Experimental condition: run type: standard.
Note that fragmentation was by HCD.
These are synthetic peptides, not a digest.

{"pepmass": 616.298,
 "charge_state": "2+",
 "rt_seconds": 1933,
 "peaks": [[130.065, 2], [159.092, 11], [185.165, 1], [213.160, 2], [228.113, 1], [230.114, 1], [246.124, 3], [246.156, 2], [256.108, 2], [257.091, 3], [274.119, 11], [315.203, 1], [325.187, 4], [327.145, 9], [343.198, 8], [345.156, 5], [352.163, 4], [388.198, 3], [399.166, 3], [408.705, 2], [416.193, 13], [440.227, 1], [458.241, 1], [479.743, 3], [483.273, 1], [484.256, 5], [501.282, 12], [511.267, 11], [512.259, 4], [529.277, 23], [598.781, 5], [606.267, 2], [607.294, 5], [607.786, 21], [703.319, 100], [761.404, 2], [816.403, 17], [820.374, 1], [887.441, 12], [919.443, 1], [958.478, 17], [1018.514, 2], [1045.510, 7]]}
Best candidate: WSAALPC[Carbamidomethyl]AEAR
Posterior probability: 99%
Runners-up: none in contention
PTMs: carbamidomethylation on C7
Molecular formula: C53H82N16O16S
Theoretical neutral mass: 1230.5815 Da
Bond coverage: 7 of 10
Neutral mass: 1230.581 Da
Residues whose order the peaks leave open: C7-E9, A10-R11
Matched peaks:
703.319  y6
529.277  b5
607.786  parent-17^2
816.403  y7
958.478  y9
416.193  b4
501.282  a5
887.441  y8
274.119  b2
511.267  b5-18
159.092  immonium W
327.145  b3-18
343.198  int. SAAL
1045.510  y10
607.294  parent-18^2
345.156  b3
352.163  y6^2
388.198  a4
246.124  a2
479.743  y9^2
246.156  y2
408.705  y7^2
256.108  b2-18
606.267  y5
230.114  int. SAA